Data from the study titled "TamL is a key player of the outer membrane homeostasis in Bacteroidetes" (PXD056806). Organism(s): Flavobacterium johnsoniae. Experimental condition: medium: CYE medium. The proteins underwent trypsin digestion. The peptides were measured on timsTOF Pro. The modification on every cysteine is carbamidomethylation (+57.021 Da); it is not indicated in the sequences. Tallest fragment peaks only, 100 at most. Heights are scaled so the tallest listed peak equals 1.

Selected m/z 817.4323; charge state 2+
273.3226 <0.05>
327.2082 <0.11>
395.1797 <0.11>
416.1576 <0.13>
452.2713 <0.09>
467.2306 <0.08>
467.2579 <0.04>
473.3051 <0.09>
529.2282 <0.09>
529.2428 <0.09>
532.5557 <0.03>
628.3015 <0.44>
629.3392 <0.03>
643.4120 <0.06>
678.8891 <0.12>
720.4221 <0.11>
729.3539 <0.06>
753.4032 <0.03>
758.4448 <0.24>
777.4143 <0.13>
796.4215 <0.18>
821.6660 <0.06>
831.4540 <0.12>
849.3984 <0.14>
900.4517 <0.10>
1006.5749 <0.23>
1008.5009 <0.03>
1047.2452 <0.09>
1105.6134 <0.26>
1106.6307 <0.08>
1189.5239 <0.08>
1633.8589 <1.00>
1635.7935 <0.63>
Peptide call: YDHLVTFDGLPTKK 99%
Mods: none; Chemical formula: C76H116N18O22; Calculated monoisotopic mass: 1632.8512 Da; Error: -0.7 ppm; Bonds covered: 7 of 13; Source protein: HAD-superfamily hydrolase, subfamily IA, variant 3 (Fjoh_0350, A5FN28); Protein's organism: Flavobacterium johnsoniae; Order not fixed by the main ion series: Y1-H3, G9-L10, P11-K14
Peak identities: p (1633.8589), b5 (628.3015), y10 (1105.6134), y7 (758.4448), y9 (1006.5749), b3 (416.1576), y4 (473.3051), b4 (529.2428), b6 (729.3539), y6 (643.4120)